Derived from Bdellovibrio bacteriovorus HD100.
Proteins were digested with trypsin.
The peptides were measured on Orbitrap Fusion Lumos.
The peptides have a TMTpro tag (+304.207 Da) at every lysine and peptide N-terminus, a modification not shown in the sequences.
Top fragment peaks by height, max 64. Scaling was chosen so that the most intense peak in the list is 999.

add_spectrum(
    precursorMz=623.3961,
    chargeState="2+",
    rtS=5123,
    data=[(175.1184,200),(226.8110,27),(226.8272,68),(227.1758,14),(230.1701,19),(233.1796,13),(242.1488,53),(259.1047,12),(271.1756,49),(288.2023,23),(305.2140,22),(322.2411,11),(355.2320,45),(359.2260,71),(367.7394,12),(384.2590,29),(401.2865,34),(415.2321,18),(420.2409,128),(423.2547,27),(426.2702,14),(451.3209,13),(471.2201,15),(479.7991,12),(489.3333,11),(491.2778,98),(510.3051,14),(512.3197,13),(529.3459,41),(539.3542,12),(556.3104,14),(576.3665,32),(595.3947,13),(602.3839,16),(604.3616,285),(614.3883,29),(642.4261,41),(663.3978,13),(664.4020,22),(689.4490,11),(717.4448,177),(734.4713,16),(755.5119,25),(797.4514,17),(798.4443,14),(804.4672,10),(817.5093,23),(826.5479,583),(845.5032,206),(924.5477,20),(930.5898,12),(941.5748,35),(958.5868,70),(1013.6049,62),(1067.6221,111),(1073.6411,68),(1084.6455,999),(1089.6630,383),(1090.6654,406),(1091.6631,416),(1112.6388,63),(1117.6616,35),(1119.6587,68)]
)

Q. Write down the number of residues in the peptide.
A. A total of 8 residues.

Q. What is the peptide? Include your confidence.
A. DAILQLLR
Posterior probability: 99%
Next best: none

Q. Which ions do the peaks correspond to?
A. y1 = 175.1184 | y2 = 288.2023 | y3 = 401.2865 | y4 = 529.3459 | y5 = 642.4261 | y6 = 755.5119 | y7 = 826.5479 | b1 = 420.2409 | b2 = 491.2778 | b3 = 604.3616 | b4 = 717.4448 | b5 = 845.5032 | b6 = 958.5868 | y2-NH3 = 271.1756 | y3-NH3 = 384.2590 | y4-NH3 = 512.3197 | a3 = 576.3665 | a4 = 689.4490 | a5 = 817.5093 | a6 = 930.5898 | precursor-H2O^2 = 614.3883 | int ILQ = 355.2320 | int AILQ = 426.2702 | tag ion = 305.2140

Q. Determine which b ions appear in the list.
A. b1, b2, b3, b4, b5 and b6.

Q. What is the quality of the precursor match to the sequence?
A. The mass error is -0.1 ppm, as the calculated m/z is 623.3961.